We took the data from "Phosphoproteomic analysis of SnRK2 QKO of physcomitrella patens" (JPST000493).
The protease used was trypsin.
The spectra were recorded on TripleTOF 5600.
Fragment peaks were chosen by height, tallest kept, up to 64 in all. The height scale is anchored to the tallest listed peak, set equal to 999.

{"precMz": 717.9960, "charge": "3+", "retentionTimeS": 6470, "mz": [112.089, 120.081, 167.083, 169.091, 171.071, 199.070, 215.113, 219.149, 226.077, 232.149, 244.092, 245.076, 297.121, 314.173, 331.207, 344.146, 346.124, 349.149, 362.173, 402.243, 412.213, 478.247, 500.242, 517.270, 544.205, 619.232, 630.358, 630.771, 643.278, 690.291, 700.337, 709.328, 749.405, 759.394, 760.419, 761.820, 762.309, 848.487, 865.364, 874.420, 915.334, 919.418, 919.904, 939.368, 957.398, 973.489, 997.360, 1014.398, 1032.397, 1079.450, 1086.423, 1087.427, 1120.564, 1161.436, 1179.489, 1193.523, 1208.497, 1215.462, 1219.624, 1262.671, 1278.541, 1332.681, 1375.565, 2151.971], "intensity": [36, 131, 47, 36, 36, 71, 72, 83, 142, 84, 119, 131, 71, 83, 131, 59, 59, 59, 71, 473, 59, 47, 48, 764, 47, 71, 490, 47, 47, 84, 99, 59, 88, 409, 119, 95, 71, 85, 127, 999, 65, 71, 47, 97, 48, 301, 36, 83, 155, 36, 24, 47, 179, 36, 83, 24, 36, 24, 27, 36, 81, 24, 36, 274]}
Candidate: ENAPC(+305.07)IVFVDEIDAVGR
Certainty: 45%
Not ruled out: ENAPC(+305.07)LVFVDEIDAVGR - 45%
I/L variants: identical fragment masses.
Observed mass: 2150.966 Da
Labelled peaks under the best match: [(331.207, "y3"), (402.243, "y4"), (517.270, "y5"), (630.358, "y6"), (759.394, "y7"), (874.420, "y8"), (973.489, "y9"), (1120.564, "y10"), (1219.624, "y11"), (919.418, "y14 2+"), (244.092, "b2"), (1032.397, "b7"), (1278.541, "b9"), (215.113, "y2-NH3"), (500.242, "y5-NH3"), (478.247, "y9-H2O 2+"), (297.121, "b3-H2O"), (915.334, "b6-H2O"), (1014.398, "b7-H2O"), (1375.565, "b10-H2O"), (245.076, "int. DE"), (344.146, "int. VDE"), (120.081, "imm. F")]